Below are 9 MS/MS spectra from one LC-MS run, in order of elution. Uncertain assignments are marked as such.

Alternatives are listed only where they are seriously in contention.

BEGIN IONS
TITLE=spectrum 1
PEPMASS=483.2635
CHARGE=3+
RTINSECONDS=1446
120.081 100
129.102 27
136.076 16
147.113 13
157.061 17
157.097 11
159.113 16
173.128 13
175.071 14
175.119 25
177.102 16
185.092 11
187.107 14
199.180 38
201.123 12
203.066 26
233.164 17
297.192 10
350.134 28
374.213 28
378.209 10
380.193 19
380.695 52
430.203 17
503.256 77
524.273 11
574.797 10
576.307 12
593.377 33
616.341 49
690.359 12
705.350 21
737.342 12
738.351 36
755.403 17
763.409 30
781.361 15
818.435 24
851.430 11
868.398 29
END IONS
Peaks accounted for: 175.119 is y1, 576.307 is y4, 705.350 is y5, 818.435 is y6, 524.273 is y8++, 574.797 is y9++, 187.107 is b2, 159.113 is a2
Possible identities:
1. VSLTTQLEDTK[Carbamidomethyl]R: 0.25
2. VSLTTQLED[Carbamidomethyl]TKR: 0.15

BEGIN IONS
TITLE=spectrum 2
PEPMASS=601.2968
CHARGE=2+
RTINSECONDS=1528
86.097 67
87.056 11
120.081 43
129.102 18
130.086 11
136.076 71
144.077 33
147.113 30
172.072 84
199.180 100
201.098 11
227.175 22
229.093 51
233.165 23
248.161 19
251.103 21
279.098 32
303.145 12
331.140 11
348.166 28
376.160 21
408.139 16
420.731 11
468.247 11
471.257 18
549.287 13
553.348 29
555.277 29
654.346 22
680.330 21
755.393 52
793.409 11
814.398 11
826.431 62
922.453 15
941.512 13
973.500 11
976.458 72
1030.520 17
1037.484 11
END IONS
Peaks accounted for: 147.113 is y1, 468.247 is y4, 555.277 is y5, 654.346 is y6, 755.393 is y7, 826.431 is y8, 973.500 is y9, 1030.520 is y10, 172.072 is b2, 229.093 is b3, 376.160 is b4, 129.102 is y1-H2O, 130.086 is y1-NH3, 87.056 is a1, 144.077 is a2, 201.098 is a3, 348.166 is a4, 120.081 is Imm-F, 136.076 is Imm-Y
Possible identities:
1. [Carbamidomethyl]-GGGFATVSSAYK: 0.70

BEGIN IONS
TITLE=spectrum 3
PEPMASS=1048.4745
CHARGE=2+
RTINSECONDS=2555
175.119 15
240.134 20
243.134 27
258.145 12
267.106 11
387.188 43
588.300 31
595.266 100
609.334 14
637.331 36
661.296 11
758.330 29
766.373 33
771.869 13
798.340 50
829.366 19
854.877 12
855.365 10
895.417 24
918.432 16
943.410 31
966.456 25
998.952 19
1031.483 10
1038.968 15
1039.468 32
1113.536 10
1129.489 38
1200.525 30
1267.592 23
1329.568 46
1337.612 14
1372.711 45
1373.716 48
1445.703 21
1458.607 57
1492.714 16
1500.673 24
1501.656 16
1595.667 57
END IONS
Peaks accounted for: 1113.536 is y9, 1267.592 is y11, 1492.714 is y14, 1038.968 is prec-H2O++, 1039.468 is prec-NH3++
Possible identities:
1. NPFDEPGAPGHLQATDWDK as its M+1 isotope: 0.30
2. N[Deamidated]PFDEPGAPGHLQATDWDK: 0.20
3. C[Carbamidomethyl]RPSC[Carbamidomethyl]PGTTLGKVESMC[Carbamidomethyl]R: 0.15

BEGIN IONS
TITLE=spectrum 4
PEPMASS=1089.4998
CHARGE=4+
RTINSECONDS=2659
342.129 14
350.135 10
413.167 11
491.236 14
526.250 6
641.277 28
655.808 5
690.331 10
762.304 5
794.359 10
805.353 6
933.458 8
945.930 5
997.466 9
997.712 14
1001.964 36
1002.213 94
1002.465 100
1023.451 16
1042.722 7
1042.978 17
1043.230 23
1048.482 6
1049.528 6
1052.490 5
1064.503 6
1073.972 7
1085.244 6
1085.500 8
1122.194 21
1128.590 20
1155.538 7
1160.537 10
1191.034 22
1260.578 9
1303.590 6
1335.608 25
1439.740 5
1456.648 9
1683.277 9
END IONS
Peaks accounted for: 491.236 is y4, 690.331 is y6, 805.353 is y7, 933.458 is y8, 1048.482 is y9, 655.808 is y11++, 1023.451 is y17++, 1073.972 is y18++, 1191.034 is y20++, 794.359 is y20+++, 1456.648 is y24++, 1122.194 is y28+++, 1160.537 is y29+++, 1335.608 is y34+++, 1001.964 is y34++++, 350.135 is b3, 762.304 is b7, 342.129 is int PED, 413.167 is int PEDA, 526.250 is int PEDAI, 641.277 is int PEDAID, 1002.213 is y34++++ 13C, 1002.465 is y34++++ 13C2
Possible identities:
1. DAYPEDAIDPINKPTFWPHTPEEQHDYVDKDAQPTHH as its M+1 isotope: 0.45
2. DAYPEDAIDPIN[Deamidated]KPTFWPHTPEEQHDYVDKDAQPTHH: 0.45

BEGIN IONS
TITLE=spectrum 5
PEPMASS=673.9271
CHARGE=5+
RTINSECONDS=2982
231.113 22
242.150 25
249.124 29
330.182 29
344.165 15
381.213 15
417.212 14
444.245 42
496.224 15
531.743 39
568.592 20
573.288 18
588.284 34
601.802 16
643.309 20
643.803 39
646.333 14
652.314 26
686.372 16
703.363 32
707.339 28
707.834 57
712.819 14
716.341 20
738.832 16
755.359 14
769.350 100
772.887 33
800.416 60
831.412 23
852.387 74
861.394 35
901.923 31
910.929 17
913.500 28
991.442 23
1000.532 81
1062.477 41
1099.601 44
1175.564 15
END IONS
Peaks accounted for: 381.213 is y3, 646.333 is y5, 831.412 is y7, 991.442 is y8, 496.224 is y8++, 1062.477 is y9, 531.743 is y9++, 1175.564 is y10, 588.284 is y10++, 652.314 is y11++, 716.341 is y12++, 772.887 is y13++, 769.350 is b13++, 861.394 is b15++, 910.929 is b16++, 643.309 is y11-H2O++, 643.803 is y11-NH3++, 707.339 is y12-H2O++, 707.834 is y12-NH3++, 852.387 is b15-H2O++, 901.923 is b16-H2O++, 242.150 is int LQ
Possible identities:
1. IDLTYEHEHLGDNPSVLQQIAC[Carbamidomethyl]GQHQFSK as its M+1 isotope: 0.90

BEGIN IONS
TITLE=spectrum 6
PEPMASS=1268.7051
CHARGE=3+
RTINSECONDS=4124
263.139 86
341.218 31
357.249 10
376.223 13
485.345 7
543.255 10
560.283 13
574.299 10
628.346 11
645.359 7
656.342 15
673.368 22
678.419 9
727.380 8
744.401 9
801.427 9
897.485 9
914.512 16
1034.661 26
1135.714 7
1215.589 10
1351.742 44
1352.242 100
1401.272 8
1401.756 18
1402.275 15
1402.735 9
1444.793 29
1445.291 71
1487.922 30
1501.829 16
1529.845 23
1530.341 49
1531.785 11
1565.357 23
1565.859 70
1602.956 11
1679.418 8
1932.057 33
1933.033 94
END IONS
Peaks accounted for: 357.249 is y3, 485.345 is y4, 1034.661 is y9, 1135.714 is y10, 1487.922 is y14, 1602.956 is y15, 1352.242 is y26++, 1401.756 is y27++, 1445.291 is y28++, 1501.829 is y29++, 1530.341 is y30++, 1565.859 is y31++, 1679.418 is y33++, 560.283 is b5, 673.368 is b6, 744.401 is b7, 801.427 is b8, 914.512 is b9, 543.255 is b5-NH3, 656.342 is b6-NH3, 727.380 is b7-NH3, 897.485 is b9-NH3, 678.419 is int PPEIIK
Possible identities:
1. VFAQNIAGISVPSSASN[Deamidated]SVEIKDPLAATPPEIIKPLK as its M+1 isotope: 0.80
2. VFAQNIAGISVPSSASNSVEIKDPLAATPPEIIKPLK as its M+2 isotope: 0.05

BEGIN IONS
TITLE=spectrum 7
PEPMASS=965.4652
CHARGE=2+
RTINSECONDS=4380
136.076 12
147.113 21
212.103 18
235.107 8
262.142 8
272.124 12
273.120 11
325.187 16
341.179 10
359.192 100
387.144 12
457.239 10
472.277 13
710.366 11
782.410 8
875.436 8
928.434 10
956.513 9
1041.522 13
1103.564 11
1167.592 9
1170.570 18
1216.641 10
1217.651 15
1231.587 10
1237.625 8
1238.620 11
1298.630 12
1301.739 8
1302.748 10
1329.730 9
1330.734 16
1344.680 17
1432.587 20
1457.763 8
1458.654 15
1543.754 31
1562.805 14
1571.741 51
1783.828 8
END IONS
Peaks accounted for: 147.113 is y1, 262.142 is y2, 359.192 is y3, 472.277 is y4, 387.144 is b3, 710.366 is b6, 928.434 is b8, 1041.522 is b9, 1170.570 is b10, 1298.630 is b11, 1458.654 is b12, 1571.741 is b13, 1783.828 is b15, 341.179 is y3-H2O
Possible identities:
1. C[Pyro-carbamidomethyl]SRPIISMLEQC[Carbamidomethyl]LPDK: 0.70

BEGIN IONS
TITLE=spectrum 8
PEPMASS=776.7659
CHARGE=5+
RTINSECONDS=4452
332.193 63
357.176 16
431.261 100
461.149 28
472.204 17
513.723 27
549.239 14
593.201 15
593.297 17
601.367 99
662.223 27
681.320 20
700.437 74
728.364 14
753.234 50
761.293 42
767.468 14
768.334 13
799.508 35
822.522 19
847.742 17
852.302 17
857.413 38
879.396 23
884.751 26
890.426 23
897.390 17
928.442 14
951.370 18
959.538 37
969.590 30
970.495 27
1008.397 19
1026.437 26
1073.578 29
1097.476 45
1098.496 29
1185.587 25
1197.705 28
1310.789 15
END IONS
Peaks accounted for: 728.364 is y6, 857.413 is y7, 970.495 is y8, 1185.587 is y10, 593.297 is y10++, 847.742 is y22+++, 681.320 is b6, 897.390 is b8, 1026.437 is b9, 513.723 is b9++, 1097.476 is b10, 549.239 is b10++, 890.426 is b16++, 1098.496 is y19-H2O++, 357.176 is int IQD
Possible identities:
1. EHTLEASEEAIQDVLNHSFDGEELSQIEDLHTSR as its M+1 isotope: 0.85

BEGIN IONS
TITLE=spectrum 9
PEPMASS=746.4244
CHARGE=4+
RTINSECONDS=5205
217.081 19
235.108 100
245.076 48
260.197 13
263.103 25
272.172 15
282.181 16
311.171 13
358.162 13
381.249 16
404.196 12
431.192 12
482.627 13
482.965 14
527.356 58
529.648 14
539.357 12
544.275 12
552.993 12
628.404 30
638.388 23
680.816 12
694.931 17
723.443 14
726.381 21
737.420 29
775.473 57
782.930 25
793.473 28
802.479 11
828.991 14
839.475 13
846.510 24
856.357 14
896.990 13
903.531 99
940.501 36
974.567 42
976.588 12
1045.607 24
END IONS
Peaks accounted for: 260.197 is y2, 527.356 is y5, 628.404 is y6, 775.473 is y7, 846.510 is y8, 903.531 is y9, 974.567 is y10, 1045.607 is y11, 263.103 is b2, 431.192 is b4, 544.275 is b5, 235.108 is a2, 282.181 is int PAI, 381.249 is int PAIV
Possible identities:
1. DFPAIVNEIKPSILIGASAAAGAFTPAVLK as its M+1 isotope: 0.90

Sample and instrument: Sample origin: Psylliodes chrysocephalus. The study asks whether the microRNA pathway regulates obligatory summer dormancy (aestivation) in the cabbage stem flea beetle. Female adults fed dsRNA against Dicer-1 and Drosha, or control dsRNA against GFP, were sampled before aestivation (5 days) and during aestivation (15 days), with controls also at 30 days. Whole-body proteomes were compared by label-free quantification. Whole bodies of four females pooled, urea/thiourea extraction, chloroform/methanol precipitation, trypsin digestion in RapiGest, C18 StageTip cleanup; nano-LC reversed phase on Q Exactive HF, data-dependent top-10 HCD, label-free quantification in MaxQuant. Recorded for this sample: material: whole body, adult females (pool of 4). Proteolytic enzyme: trypsin. The fragmentation method was HCD.